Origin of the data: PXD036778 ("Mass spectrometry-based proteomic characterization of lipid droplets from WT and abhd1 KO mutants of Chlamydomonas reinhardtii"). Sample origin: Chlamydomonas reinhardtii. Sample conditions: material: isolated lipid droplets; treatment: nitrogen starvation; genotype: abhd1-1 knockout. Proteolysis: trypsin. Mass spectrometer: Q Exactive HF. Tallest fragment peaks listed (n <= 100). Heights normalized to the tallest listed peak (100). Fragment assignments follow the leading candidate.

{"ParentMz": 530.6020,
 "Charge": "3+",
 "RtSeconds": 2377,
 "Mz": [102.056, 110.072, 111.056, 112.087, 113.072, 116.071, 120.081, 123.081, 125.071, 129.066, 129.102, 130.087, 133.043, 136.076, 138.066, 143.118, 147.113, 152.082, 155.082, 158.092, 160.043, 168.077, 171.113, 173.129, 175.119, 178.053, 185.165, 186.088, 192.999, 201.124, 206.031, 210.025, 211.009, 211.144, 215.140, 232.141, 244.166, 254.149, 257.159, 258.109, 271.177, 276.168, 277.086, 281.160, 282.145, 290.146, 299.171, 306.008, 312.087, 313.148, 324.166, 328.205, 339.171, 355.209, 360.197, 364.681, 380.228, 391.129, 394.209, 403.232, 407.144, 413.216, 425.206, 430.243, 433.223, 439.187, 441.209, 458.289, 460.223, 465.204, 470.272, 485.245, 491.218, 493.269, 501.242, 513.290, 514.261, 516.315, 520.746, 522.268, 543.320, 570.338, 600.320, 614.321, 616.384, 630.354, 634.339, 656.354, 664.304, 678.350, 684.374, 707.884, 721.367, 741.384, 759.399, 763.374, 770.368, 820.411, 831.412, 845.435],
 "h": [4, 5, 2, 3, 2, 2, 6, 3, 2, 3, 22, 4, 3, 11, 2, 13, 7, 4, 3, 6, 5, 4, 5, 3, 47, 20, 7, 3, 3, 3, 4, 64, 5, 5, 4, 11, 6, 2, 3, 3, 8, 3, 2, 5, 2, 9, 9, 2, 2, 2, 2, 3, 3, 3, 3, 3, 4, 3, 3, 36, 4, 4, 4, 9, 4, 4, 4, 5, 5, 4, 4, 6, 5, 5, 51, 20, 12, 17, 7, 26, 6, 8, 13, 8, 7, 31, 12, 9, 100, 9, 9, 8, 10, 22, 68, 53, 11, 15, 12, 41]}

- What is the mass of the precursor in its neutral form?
  Neutral mass = 3 × (m/z − 1.00728) = 1588.784 Da.

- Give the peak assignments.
  y1 (175.119) | y2 (290.146) | y3 (403.232) | y4 (516.315) | y5 (630.354) | y6 (759.399) | b2 (171.113) | b6 (684.374) | b7 (831.412) | y1-17 (158.092) | y6-18 (741.384) | a2 (143.118) | int. M(+15.99)EN (391.129) | int. KQEQ (514.261) | imm. E (102.056) | imm. R-17 (112.087)

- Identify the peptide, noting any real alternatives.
  GLKQEQM(+15.99)ENILDR (0.99)

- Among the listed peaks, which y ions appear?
  y1, y2, y3, y4, y5 and y6.